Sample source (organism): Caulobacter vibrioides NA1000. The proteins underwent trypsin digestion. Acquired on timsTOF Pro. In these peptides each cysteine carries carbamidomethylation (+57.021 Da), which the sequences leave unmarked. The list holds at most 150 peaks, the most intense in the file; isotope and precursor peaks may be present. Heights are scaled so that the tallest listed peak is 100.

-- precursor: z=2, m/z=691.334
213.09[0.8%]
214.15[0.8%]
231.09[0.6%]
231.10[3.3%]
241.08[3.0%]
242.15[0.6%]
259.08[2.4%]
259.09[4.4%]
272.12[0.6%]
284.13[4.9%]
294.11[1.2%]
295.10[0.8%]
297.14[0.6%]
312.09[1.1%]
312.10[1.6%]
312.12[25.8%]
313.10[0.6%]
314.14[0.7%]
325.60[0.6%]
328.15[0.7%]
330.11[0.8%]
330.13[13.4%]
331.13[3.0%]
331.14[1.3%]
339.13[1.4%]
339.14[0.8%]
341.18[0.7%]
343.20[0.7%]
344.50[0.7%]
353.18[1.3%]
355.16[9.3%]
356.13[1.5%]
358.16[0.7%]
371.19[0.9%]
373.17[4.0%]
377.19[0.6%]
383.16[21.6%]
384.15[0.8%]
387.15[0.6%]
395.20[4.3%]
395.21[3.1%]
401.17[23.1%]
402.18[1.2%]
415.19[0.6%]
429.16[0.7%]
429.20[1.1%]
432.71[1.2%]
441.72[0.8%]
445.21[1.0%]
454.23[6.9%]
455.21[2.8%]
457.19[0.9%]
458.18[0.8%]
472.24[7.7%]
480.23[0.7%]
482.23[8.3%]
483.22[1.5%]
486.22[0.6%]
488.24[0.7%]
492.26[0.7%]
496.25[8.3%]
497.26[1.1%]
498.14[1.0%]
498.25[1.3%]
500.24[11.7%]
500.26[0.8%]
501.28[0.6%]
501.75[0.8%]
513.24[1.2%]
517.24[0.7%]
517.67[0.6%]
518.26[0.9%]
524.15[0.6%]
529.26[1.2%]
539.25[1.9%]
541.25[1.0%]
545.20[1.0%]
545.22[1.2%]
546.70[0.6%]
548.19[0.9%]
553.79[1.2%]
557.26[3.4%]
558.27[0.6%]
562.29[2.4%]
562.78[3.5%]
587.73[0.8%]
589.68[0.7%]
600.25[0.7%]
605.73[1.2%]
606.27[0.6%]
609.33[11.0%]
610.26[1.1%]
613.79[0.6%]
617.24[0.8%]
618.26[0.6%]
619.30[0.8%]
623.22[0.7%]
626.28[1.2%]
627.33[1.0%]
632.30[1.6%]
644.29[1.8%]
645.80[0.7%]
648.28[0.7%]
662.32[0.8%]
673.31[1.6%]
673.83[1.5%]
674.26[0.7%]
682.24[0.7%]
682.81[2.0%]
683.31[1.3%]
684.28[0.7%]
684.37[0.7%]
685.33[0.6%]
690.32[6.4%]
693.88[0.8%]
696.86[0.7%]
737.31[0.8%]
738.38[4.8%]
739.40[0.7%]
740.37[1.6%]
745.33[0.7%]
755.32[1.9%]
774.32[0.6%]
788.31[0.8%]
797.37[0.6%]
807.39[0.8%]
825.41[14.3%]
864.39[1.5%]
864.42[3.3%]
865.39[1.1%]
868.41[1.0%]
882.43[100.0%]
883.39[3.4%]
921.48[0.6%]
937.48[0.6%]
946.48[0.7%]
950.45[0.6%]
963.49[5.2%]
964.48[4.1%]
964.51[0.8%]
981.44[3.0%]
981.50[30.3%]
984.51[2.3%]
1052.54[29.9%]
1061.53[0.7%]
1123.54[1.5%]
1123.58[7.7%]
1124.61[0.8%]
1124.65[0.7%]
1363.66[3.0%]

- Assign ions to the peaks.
  395.21,y3 +GYR
496.25,y4 +T
609.33,y5 +L
738.38,y6 +E
825.41,y7 +S
882.43,y8 +G
441.72,y8++
981.50,y9 +V
1052.54,y10 +A
1123.58,y11 +A
562.29,y11++
259.09,b2 +EE
330.13,b3 +A
401.17,b4 +A
500.24,b5 +V
557.26,b6 +G
644.29,b7 +S
807.39,y7-H2O
864.42,y8-H2O
432.71,y8-H2O++
963.49,y9-H2O
518.26,y10-NH3++
241.08,b2-H2O
312.12,b3-H2O
383.16,b4-H2O
482.23,b5-H2O
539.25,b6-H2O
626.28,b7-H2O
755.32,b8-H2O
868.41,b9-H2O
231.10,a2
373.17,a4
472.24,a5
529.26,a6
682.81,p-NH3++
272.12,int. EAA
371.19,int. EAAV
331.14,b3 M+1
683.31,p-NH3++ M+1
964.48,y9-H2O M+1

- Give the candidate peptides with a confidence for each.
  1. EEAAVGSELTGYR (secure)

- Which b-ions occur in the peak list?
  b2, b3, b4, b5, b6 and b7.

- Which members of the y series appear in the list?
  y3, y4, y5, y6, y7, y8, y9, y10 and y11.

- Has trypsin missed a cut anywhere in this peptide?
  It has none.